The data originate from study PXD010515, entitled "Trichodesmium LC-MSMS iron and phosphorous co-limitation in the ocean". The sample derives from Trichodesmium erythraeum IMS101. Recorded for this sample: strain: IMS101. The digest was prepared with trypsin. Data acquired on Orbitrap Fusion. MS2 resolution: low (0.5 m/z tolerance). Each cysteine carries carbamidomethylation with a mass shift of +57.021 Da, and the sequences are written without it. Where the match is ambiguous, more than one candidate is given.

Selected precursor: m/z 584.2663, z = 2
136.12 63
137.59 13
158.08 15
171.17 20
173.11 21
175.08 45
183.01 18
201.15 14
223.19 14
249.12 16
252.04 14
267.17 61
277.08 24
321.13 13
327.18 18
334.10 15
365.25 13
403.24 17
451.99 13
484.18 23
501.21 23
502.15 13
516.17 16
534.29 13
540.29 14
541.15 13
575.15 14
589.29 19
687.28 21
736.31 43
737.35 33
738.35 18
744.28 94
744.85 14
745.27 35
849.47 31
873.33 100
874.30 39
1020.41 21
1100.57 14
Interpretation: FFEGWYYR
Match probability: 0.99
Modifications: none
Monoisotopic mass: 1166.5185 Da
Precursor mass error: -0.4 ppm
Explained intensity: 54%
Taxon: Trichodesmium erythraeum
Measured neutral mass: 1166.518 Da
Order not fixed by the main ion series: none
Peak annotations:
136.12 63 imm Y
137.59 13 n/a
158.08 15 y1-NH3+
171.17 20 n/a
173.11 21 n/a
175.08 45 y1+
183.01 18 n/a
201.15 14 n/a
223.19 14 n/a
249.12 16 n/a
252.04 14 n/a
267.17 61 a2+
277.08 24 b2-H2O+
321.13 13 y2-NH3+
327.18 18 n/a
334.10 15 n/a
365.25 13 n/a
403.24 17 n/a
451.99 13 n/a
484.18 23 y3-NH3+
501.21 23 y3+
502.15 13 n/a
516.17 16 n/a
534.29 13 n/a
540.29 14 n/a
541.15 13 n/a
575.15 14 precursor-H2O++
589.29 19 n/a
687.28 21 y4+
736.31 43 n/a
737.35 33 n/a
738.35 18 n/a
744.28 94 y5+
744.85 14 n/a
745.27 35 n/a
849.47 31 n/a
873.33 100 y6+
874.30 39 y6+ M+1
1020.41 21 y7+
1100.57 14 n/a